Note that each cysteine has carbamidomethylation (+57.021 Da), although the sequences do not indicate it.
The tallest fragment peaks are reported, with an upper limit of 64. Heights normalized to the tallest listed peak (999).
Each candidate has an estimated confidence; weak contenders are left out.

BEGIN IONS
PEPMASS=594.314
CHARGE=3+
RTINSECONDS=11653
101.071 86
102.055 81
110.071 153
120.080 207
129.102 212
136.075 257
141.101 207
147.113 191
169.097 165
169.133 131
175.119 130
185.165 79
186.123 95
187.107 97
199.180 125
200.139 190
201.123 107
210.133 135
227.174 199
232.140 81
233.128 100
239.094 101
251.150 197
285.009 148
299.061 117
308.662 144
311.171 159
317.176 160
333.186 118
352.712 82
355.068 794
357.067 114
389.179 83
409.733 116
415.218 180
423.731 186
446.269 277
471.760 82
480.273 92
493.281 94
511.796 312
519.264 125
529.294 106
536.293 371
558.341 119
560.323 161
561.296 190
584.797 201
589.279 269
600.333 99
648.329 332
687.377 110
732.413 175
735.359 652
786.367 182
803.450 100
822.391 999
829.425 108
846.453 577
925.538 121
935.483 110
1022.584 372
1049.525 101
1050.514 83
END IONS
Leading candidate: LHR[+0.9840]GAPVNISSSDLTGR
Confidence: very likely, 90%
Other candidates: LHRGAPVN[+0.9840]ISSSDLTGR - long shot, 10%
Same sequence; the site is what is uncertain.
Modifications: citrullination on R3
Elemental formula: C74H125N25O26
Intensity explained: 51%
Bond coverage: 14 of 16
Source protein: Casein kinase I isoform delta (CSNK1D, P48730)
Taxon: Homo sapiens
Order taken from the database: L1-H2, R3-G4
Fragment ions under the best match:
y1	175.119
y2	232.140
y3	333.186
y4	446.269
y5	561.296
y6	648.329
y7	735.359
y8	822.391
y9	935.483
y10	1049.525
b2	251.150
b4++	233.128
b5	536.293
b6++	317.176
b7	732.413
b8	846.453
b8++	423.731
b9++	480.273
b5-NH3	519.264
b6-NH3++	308.662
b8-NH3	829.425
b8-NH3++	415.218
b9-NH3++	471.760
AP-CO internal	141.101
AP internal	169.097
IS internal	201.123
PVN internal	311.171
Imm-H	110.071

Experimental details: This one is from Homo sapiens. Experimental condition: extract: multidrug inhibitor bead kinase enrichment; method: 2 m monolithic silica-C18 column, Q Exactive. The sample was digested using trypsin. Fragment ions were generated by HCD.